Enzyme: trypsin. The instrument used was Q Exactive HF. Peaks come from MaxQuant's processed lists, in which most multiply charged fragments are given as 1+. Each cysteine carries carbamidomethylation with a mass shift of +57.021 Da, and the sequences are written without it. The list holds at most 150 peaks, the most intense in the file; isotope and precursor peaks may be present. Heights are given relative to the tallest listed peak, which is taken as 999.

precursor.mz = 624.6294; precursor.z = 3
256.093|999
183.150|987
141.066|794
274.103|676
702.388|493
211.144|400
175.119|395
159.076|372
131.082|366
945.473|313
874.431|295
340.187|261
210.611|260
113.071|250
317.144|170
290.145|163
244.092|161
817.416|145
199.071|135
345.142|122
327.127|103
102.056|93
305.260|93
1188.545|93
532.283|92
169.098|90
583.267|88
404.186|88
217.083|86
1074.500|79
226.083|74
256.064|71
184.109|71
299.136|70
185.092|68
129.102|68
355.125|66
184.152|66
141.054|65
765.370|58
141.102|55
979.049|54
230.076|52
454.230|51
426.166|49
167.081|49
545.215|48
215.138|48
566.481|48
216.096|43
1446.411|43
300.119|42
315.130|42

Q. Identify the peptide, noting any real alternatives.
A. GTDAPIENEAGN[Deamidated]GLKNDR (confident, 99%)

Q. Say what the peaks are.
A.
ion	m/z
y1	175.119
y2	290.145
y3	404.186
y4	532.283
y6	702.388
y7	817.416
y8	874.431
y9	945.473
y10	1074.500
y11	1188.545
b2	159.076
b3	274.103
b4	345.142
b2-H2O	141.066
b3-H2O	256.093
b4-H2O	327.127
a2	131.082
a4	317.144
int(AP-CO)	141.102
int(AP)	169.098
int(PI-CO)	183.150
int(TD-H2O)	199.071
int(PI)	211.144
int(EN-CO)	216.096
int(TD)	217.083
int(EN-H2O)	226.083
int(ND)	230.076
int(EN)	244.092
int(NEA)	315.130
int(PIE)	340.187
int(PIEN)	454.230
int(PIENE)	583.267
Imm-E	102.056
int(PI-CO) M+1	184.152

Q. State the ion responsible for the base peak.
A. The annotation at m/z 256.093 is b3-H2O, which stands for the first 3 residues (GTD), charge 1+ after loss of water.